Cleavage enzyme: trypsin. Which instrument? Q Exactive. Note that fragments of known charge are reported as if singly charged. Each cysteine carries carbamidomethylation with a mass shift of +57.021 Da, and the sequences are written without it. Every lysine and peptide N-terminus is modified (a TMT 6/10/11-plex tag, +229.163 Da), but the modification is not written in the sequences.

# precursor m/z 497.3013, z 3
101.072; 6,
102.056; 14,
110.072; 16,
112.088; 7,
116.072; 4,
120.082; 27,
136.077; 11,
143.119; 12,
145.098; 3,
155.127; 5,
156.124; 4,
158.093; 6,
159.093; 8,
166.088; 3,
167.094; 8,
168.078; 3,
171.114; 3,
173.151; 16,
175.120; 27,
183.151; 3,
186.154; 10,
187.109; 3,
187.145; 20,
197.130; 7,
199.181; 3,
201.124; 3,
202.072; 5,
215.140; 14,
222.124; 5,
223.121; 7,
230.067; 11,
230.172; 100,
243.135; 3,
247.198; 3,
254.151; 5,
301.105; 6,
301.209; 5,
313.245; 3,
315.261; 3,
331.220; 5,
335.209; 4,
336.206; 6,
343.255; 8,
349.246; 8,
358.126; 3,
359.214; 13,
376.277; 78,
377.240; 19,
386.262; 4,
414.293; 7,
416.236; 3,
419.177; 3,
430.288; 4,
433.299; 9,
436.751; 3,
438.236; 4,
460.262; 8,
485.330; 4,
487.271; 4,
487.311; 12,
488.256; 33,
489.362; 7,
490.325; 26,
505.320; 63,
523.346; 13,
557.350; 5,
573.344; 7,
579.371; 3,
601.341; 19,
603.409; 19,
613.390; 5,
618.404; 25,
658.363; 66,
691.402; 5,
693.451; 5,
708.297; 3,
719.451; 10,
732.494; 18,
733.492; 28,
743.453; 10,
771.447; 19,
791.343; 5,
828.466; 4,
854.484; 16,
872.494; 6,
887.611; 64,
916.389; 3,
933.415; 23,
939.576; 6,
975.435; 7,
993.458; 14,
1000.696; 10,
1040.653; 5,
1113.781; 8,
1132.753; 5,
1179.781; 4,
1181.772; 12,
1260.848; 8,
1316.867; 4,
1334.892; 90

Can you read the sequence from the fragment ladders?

A neutral mass of 1488.882 Da follows from the precursor at m/z 497.3013 with charge 3+.

The y ladder begins at 19.018 (water plus a proton) and is read from the C-terminus:
y1 376.277: +357.259 = K(+229.16)
y2 505.320: +129.043 = E
y3 618.404: +113.084 = L/I
y4 719.451: +101.047 = T
Delta mass, final y ion to intact peptide (MH+): 770.44 = residues left unassigned

b series from the N-terminal end, starting value H+ (1.007):
b1 359.214: +358.207 = E with the terminal +229.16
b2 488.256: +129.042 = E
b3 601.341: +113.085 = L/I
b4 658.363: +57.022 = G
b5 771.447: +113.084 = L/I
b6 872.494: +101.047 = T
How far from the last b ion to MH+ minus water? 599.38 = residues left unassigned

Record: peptide EEIGLTLEK, matched; mass 1488.881 Da, calculated. These steps cannot tell L from I.

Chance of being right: 99%
Fragment matches: y1 (376.277) | y2 (505.320) | y3 (618.404) | y4 (719.451) | b1 (359.214) | b2 (488.256) | b3 (601.341) | b4 (658.363) | b5 (771.447) | b6 (872.494) | y2-H2O (487.311) | b6-H2O (854.484) | a1 (331.220) | a2 (460.262) | a3 (573.344) | a5 (743.453) | immonium E (102.056) | tag ion (230.172)